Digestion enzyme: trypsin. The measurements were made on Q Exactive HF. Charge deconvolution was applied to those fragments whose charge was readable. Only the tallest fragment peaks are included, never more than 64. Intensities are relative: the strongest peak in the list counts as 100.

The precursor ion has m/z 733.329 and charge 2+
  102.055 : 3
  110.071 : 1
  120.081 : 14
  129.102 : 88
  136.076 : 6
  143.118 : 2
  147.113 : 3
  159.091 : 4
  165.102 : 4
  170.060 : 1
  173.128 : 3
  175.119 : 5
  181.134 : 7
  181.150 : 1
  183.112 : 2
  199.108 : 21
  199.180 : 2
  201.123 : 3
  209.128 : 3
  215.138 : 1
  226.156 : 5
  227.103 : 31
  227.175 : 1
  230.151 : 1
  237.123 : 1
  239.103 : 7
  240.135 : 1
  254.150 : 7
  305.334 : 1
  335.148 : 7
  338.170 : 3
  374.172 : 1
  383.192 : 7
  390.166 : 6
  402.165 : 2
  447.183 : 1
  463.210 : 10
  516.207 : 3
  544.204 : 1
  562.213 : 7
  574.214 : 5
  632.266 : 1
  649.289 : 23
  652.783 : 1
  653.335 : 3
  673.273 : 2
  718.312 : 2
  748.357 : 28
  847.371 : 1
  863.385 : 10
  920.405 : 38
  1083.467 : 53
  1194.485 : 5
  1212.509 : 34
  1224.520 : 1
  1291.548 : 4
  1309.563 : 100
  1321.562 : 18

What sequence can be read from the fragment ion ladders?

Since the precursor at m/z 733.329 has charge 2+, its neutral mass is 1464.643 Da.

y fragments, read from the C-terminus, starting with one water and one proton (19.018):
y1 175.119: +156.101 = R
y2 335.148: +160.029 = C(+57.02)
y3 463.210: +128.062 = Q
y4 649.289: +186.079 = W
y5 748.357: +99.068 = V
y6 863.385: +115.028 = D
y7 920.405: +57.020 = G
y8 1083.467: +163.062 = Y
y9 1212.509: +129.042 = E
y10 1309.563: +97.054 = P
From the final y ion to the full peptide (MH+): 156.09 = V with the terminal +57.02

From the N-terminus, the b series, with one proton (1.007) as its origin:
b2 254.150: +253.143 = a gap (could be P + R, in either order)
b3 383.192: +129.042 = E
b 718.312: +335.120 = a gap (residues unknown)
b 1291.548: +573.236 = a gap (residues unknown)
From the end of the b ladder to the whole peptide (MH+, less water): 156.09 = R

Peptide: [Carbamidomethyl]-VPEYGDVWQC[Carbamidomethyl]R | calculated mass: 1464.646 Da.

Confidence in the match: 90%
Assigned peaks: 1309.563 y10; 129.102 a1; 1083.467 y8; 920.405 y7; 1212.509 y9; 227.103 internal PE; 748.357 y5; 649.289 y4; 199.108 internal PE-CO; 863.385 y6; 463.210 y3; 383.192 b3; 562.213 internal PEYGD; 335.148 y2; 254.150 b2; 390.166 internal PEY; 136.076 immonium Y; 226.156 a2; 175.119 y1; 159.091 immonium W; 1291.548 b10; 102.055 immonium E; 718.312 b6; 632.266 y4-NH3